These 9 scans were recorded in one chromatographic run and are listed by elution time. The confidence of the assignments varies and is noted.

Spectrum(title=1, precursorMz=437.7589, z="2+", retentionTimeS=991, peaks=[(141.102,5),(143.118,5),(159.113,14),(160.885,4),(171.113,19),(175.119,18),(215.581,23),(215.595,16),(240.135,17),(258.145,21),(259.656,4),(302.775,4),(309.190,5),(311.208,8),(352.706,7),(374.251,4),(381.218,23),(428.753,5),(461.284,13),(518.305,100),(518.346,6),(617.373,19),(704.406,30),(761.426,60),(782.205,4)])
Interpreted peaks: y1 (175.119), y3 (374.251), y4 (461.284), y5 (518.305), y5(2+) (259.656), y6 (617.373), y6(2+) (309.190), y7 (704.406), y7(2+) (352.706), y8 (761.426), y8(2+) (381.218), b2 (171.113), b3 (258.145), b3-H2O (240.135), a2 (143.118), precursor-H2O(2+) (428.753)
Sequences that fit:
1. LGSVGSAKR [confident]
Modified residues: none | Mass error: +0.0 ppm | Cleavages seen: 7 of 8 | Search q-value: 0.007

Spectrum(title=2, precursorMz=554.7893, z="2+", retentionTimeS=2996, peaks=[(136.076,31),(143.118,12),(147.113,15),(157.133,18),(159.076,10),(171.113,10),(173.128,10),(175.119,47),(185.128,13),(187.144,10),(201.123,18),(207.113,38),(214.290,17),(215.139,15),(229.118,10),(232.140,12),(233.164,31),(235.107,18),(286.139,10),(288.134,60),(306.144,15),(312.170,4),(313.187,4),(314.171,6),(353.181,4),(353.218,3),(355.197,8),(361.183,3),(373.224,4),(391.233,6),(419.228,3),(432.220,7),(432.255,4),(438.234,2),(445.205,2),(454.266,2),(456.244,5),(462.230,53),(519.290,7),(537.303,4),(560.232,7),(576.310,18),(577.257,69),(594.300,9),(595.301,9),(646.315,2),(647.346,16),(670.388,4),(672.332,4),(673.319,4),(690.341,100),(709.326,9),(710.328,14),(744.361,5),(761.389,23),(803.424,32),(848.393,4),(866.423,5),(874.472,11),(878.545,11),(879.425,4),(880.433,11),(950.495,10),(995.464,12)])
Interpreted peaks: y1 (175.119), y4 (432.255), y5 (519.290), y6 (576.310), y7 (647.346), y8 (761.389), y9 (874.472), b2 (235.107), b4 (462.230), y8-NH3 (744.361), b4-NH3 (445.205), a2 (207.113)
Sequences that fit:
1. SFLNAGSSGLR [fairly confident]
Modified residues: none | Mass error: -2.9 ppm | Cleavages seen: 7 of 10 | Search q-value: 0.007

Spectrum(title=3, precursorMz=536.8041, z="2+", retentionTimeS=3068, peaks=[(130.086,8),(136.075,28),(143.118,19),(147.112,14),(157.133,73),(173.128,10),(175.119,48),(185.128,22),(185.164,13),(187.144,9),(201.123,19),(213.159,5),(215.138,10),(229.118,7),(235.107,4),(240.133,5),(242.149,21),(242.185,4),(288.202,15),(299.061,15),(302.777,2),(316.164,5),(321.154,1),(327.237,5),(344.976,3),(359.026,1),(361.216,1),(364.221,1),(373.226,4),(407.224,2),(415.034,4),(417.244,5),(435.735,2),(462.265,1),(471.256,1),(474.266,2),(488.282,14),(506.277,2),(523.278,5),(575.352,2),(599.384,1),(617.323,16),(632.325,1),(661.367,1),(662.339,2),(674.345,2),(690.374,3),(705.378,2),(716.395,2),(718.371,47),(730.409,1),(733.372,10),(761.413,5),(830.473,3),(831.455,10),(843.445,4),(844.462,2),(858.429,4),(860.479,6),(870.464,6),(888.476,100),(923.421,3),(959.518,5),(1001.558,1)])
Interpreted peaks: y1 (175.119), y2 (288.202), y3 (417.244), y4 (488.282), y5 (617.323), y6 (718.371), y7 (831.455), y8 (888.476), y9 (1001.558), b2 (185.128), b3 (242.149), y4-NH3 (471.256), y7-H2O(2+) (407.224), y8-H2O (870.464), y8-H2O(2+) (435.735), a2 (157.133), LT-CO internal (187.144), LT internal (215.138)
Sequences that fit:
1. AIGLTEAEIR [confident]
Modified residues: none | Mass error: +1.1 ppm | Cleavages seen: 9 of 9 | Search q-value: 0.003

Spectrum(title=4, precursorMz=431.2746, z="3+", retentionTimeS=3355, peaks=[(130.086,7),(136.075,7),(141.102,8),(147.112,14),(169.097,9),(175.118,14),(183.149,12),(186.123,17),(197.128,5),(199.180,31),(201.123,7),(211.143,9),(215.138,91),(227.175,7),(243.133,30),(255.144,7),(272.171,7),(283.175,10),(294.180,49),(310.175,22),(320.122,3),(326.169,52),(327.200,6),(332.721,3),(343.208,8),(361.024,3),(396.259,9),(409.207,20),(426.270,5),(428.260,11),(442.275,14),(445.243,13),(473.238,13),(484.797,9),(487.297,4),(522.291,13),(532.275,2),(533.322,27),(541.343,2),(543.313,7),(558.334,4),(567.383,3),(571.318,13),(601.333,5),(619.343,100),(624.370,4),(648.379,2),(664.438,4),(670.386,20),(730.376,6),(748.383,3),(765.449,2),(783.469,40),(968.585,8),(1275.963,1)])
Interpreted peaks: none
Sequences that fit: no confident match

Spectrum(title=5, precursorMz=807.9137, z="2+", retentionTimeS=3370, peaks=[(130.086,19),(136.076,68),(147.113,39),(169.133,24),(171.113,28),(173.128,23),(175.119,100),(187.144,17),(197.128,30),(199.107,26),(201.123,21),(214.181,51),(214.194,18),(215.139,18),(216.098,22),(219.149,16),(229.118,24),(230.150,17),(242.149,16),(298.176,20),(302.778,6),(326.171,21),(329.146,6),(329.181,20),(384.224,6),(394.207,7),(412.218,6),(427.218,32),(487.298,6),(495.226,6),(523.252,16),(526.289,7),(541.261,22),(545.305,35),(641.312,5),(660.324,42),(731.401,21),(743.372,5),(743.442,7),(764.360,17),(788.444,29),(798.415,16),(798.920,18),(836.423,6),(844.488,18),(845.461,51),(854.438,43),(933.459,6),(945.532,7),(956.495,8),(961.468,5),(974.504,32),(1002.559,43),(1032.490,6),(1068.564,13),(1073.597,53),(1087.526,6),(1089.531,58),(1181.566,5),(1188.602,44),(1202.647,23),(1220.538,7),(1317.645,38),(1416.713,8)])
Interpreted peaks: y1 (175.119), y5 (545.305), y6 (660.324), y8 (854.438), y10 (1068.564), b2 (216.098), b3 (329.181), y8-H2O (836.423), b7-H2O (743.372), ALG internal (242.149)
Sequences that fit:
1. TNLAM[Oxidation]TLPPDALGER [fairly confident]
Modified residues: oxidation on M5 | Mass error: +2.8 ppm | Cleavages seen: 7 of 14 | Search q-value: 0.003

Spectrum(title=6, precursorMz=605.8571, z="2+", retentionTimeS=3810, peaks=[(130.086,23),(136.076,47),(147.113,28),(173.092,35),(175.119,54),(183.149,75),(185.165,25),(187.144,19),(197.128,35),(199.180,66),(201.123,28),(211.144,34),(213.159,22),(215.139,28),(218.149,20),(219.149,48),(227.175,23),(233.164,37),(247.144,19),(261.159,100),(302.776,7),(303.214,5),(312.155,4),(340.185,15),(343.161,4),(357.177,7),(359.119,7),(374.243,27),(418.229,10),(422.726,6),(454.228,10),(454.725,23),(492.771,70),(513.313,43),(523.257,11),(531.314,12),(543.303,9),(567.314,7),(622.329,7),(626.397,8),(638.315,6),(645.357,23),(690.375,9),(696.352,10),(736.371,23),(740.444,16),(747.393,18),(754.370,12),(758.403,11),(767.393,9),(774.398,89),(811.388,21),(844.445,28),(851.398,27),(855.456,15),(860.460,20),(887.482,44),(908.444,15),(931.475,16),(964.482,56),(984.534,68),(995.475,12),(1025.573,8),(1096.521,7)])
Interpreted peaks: y1 (147.113), y2 (218.149), y4 (418.229), y5 (531.314), y6 (645.357), y7 (774.398), y8 (887.482), y9 (984.534), y9(2+) (492.771), b2 (227.175), y1-NH3 (130.086), y2-NH3 (201.123), a2 (199.180), PIE internal (340.185), IEN internal (357.177), PIEN internal (454.228), PIENL internal (567.314), PIENLE internal (696.352)
Sequences that fit:
1. ILPIENLEAAK [confident]
Modified residues: none | Mass error: +2.3 ppm | Cleavages seen: 8 of 10 | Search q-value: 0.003

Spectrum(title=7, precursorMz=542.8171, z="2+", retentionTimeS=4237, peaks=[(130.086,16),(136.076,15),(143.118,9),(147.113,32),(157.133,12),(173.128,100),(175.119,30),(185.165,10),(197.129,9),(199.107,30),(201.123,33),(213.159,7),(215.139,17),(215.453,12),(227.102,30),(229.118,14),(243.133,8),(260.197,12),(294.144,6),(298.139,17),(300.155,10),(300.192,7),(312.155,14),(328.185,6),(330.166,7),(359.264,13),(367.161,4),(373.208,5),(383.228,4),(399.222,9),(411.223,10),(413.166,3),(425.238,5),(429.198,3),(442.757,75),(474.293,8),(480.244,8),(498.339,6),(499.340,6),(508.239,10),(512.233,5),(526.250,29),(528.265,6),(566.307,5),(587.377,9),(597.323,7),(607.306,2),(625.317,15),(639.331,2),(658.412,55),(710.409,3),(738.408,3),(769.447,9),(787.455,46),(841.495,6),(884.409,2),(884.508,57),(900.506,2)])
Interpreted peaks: y1 (147.113), y2 (260.197), y3 (359.264), y4 (474.293), y5 (587.377), y6 (658.412), y7 (787.455), y8 (884.508), y8(2+) (442.757), b2 (201.123), y1-NH3 (130.086), y7-H2O (769.447), b5-H2O (480.244), a2 (173.128), VL-CO internal (185.165), PE-CO internal (199.107), VL internal (213.159), PE internal (227.102), LD internal (229.118), PEA internal (298.139), ALD internal (300.155), LDV internal (328.185), ALDV internal (399.222), LPEA internal (411.223), EALD internal (429.198), PEALD internal (526.250), PEALDV internal (625.317)
Sequences that fit:
1. SLPEALDVLK [confident]
Modified residues: none | Mass error: +1.9 ppm | Cleavages seen: 8 of 9 | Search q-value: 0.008

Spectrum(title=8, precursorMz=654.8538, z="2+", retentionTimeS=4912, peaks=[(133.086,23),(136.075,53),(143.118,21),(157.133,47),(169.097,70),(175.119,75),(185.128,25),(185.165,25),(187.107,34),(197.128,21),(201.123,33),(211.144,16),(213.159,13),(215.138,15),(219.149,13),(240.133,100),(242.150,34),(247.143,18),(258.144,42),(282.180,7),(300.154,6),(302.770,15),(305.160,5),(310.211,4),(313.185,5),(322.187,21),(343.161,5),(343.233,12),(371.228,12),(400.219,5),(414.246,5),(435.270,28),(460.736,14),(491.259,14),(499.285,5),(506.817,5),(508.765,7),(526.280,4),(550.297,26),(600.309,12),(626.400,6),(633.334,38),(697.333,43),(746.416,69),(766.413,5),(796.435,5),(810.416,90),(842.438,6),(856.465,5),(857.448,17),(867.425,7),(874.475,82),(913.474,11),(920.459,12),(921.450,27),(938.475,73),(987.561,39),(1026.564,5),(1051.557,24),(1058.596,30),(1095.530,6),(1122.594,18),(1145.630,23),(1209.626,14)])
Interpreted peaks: none
Sequences that fit: not identified

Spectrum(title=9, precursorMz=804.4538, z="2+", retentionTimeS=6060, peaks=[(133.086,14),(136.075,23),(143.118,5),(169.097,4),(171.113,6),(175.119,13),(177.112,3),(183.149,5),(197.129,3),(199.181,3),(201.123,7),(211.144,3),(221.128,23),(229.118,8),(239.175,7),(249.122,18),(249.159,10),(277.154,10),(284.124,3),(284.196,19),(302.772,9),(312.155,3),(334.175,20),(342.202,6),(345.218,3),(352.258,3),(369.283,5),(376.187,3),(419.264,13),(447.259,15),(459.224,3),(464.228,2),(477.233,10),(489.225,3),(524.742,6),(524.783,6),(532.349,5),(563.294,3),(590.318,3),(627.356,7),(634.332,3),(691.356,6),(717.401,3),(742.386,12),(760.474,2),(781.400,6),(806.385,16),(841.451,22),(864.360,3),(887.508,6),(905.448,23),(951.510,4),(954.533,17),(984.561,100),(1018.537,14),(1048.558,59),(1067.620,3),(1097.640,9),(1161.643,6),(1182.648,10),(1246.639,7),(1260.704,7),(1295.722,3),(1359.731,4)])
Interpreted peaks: y1 (175.119), y4 (563.294), y5 (634.332), y6 (781.400), y8 (951.510), y9 (1048.558), y9(2+) (524.783), y10 (1161.643), b2 (171.113), b3 (284.196), b4 (447.259), y6-CH4SO (717.401), y8-CH4SO (887.508), y9-CH4SO (984.561), y10-CH4SO (1097.640), y11-CH4SO (1260.704), a2 (143.118), a4 (419.264), GIY internal (334.175), imm. Y (136.075)
Sequences that fit:
1. LGIYLPGLFALQM[Oxidation]R [confident]
Modified residues: oxidation on M13 | Mass error: +1.6 ppm | Cleavages seen: 9 of 13 | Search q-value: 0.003

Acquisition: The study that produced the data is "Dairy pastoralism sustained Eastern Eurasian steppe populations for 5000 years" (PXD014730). Ancient dental calculus from individuals at archaeological sites in the Eastern Eurasian steppe was analysed by shotgun proteomics to detect dietary milk proteins. The aim was to date the onset of ruminant and horse dairying across about 5000 years. The sample: organism: Homo sapiens (ancient); material: dental calculus; extract: demineralized, SP3 protein extraction. Proteolysis: trypsin. Instrument used: Q Exactive.